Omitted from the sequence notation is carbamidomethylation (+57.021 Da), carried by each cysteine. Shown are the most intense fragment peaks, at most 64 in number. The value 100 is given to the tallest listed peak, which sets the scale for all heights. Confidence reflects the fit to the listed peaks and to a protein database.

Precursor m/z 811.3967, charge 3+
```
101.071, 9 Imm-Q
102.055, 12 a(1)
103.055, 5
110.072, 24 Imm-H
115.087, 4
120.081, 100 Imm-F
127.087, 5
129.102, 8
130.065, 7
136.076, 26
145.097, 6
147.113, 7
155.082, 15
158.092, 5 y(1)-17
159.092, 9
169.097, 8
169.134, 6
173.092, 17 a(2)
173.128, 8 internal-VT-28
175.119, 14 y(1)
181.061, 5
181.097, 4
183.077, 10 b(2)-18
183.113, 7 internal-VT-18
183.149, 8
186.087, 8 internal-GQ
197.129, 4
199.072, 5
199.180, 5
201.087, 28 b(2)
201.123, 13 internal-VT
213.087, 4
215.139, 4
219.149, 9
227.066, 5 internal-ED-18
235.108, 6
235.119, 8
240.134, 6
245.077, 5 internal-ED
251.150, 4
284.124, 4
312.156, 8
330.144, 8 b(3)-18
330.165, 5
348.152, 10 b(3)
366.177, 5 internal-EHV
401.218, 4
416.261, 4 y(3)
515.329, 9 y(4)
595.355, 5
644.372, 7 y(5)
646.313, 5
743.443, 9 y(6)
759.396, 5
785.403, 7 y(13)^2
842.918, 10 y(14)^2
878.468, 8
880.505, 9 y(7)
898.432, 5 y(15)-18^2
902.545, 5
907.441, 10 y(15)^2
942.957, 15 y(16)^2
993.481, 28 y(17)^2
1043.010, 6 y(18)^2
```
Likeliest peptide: EAFVTAEDFGQDLEHVEVLQR (99%)
Modified residues: none
Calculated monoisotopic mass: 2431.1656 Da
Share of listed intensity explained: 64%
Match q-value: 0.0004
From protein: BMA-SPC-1 (Bma-spc-1, A0A0H5S2L4)
Residues: 186-206
Order taken from the database: E1-A2, F9-E14, L19-Q20

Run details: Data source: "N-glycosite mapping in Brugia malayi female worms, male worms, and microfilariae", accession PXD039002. Sample: Brugia malayi. Sample conditions: material: microfilariae; time: microfilariae; treatment: PNGase F deglycosylation in 18O water; extract: total tryptic peptides (no enrichment). Protease: trypsin. Measured on Q Exactive (HCD).